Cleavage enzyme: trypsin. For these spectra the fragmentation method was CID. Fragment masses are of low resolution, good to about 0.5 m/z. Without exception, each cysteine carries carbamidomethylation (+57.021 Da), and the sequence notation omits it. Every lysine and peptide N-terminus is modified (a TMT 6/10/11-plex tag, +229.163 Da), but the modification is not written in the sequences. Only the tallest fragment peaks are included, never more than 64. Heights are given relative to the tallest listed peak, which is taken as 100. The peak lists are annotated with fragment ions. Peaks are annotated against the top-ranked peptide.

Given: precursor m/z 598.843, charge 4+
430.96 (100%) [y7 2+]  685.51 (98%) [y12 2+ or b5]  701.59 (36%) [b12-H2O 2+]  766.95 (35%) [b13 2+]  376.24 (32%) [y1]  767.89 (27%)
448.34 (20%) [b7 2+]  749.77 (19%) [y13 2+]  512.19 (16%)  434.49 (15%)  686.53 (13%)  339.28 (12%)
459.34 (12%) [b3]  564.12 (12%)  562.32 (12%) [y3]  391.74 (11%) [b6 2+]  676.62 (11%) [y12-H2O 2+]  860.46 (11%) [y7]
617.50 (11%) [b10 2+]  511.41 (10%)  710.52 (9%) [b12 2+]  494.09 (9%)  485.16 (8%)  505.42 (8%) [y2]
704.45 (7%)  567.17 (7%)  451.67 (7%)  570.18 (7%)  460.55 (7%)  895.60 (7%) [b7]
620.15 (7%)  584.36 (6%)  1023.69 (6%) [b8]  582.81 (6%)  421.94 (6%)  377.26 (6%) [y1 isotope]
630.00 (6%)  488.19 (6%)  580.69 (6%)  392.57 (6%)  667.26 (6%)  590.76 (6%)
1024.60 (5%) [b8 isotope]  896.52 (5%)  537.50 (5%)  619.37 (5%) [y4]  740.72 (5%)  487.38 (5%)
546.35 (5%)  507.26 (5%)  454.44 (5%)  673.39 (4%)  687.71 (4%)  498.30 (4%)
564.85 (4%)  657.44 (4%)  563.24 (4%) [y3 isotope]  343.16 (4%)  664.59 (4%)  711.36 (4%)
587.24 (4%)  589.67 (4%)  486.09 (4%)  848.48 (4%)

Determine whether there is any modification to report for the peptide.
Nope.

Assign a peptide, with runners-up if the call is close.
SAAPEPIQPISVIPGSGGEK
Conf.: firm, 99%